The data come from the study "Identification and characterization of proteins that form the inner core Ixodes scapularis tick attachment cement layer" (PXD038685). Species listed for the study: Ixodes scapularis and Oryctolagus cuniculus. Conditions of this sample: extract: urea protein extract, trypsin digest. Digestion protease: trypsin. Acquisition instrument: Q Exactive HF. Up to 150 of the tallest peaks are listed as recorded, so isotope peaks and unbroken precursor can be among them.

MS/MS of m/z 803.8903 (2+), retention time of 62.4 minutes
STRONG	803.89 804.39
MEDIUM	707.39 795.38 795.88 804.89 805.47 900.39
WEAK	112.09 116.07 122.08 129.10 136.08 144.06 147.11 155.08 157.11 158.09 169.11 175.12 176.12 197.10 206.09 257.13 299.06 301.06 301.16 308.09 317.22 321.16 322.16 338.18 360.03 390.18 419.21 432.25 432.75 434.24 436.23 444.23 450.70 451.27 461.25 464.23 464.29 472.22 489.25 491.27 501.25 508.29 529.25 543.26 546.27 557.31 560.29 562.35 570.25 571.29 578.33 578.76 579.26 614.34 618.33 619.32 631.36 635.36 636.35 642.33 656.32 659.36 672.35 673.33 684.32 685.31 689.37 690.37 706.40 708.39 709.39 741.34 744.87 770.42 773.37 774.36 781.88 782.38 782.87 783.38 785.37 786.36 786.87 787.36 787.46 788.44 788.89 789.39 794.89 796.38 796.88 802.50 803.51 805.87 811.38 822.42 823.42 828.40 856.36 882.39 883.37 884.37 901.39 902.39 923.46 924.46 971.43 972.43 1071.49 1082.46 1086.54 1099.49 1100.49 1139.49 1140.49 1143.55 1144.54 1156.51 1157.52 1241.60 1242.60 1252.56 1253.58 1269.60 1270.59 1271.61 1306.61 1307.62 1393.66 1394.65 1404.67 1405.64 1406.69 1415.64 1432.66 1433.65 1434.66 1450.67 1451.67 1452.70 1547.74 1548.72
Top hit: RGSYGYTDAQGLYR (0.99)
Calculated mass: 1605.7536 Da | Intensity explained: 80% | Bonds covered: 13 of 13 | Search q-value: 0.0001 | Protein: Cuticle protein, putative (IscW_ISCW016309, B7P5Q4) | Species: Ixodes scapularis | Residues whose order the peaks leave open: none
Ion assignments: y1 = 175.12, y2 = 338.18, y3 = 451.27, y4 = 508.29, y5 = 636.35, y6 = 707.39, y7 = 822.42, y8 = 923.46, y9 = 1086.54, y10 = 1143.55, y11 = 1306.61, y12 = 1393.66, y13 = 1450.67, b3 = 301.16, b4 = 464.23, b6 = 684.32, b7 = 785.37, b8 = 900.39, b8++ = 450.70, b9 = 971.43, b10 = 1099.49, b11 = 1156.51, b11++ = 578.76, b12 = 1269.60, b13 = 1432.66, y1-H2O = 157.11, y1-NH3 = 158.09, y2-NH3 = 321.16, y3-NH3 = 434.24, y4-NH3 = 491.27, y5-NH3 = 619.32, b2-NH3 = 197.10, b8-H2O = 882.39, b8-NH3 = 883.37, b10-NH3 = 1082.46, b11-NH3 = 1139.49, b11-NH3++ = 570.25, b12-NH3 = 1252.56, b13-NH3 = 1415.64, a4 = 436.23, a6 = 656.32, a10 = 1071.49, a12 = 1241.60, a13 = 1404.67, prec-H2O++ = 794.89, prec-NH3++ = 795.38, prec++ = 803.89, internal AQG = 257.13, R-NH3 immonium = 112.09, Y immonium = 136.08, y1 13C = 176.12, y2-NH3 13C = 322.16, y6 13C = 708.39, y6 13C2 = 709.39, prec-NH3++ 13C = 795.88, prec-NH3++ 13C2 = 796.38, prec-NH3++ 13C3 = 796.88, prec++ 13C = 804.39, prec++ 13C2 = 804.89, y7 13C = 823.42, b8-NH3 13C = 884.37, b8 13C = 901.39, b8 13C2 = 902.39, y8 13C = 924.46, b9 13C = 972.43, b10 13C = 1100.49, b11-NH3 13C = 1140.49, b11 13C = 1157.52, a12 13C = 1242.60, y11 13C = 1307.62, y12 13C = 1394.65, b13 13C = 1433.65, b13 13C2 = 1434.66, y13 13C = 1451.67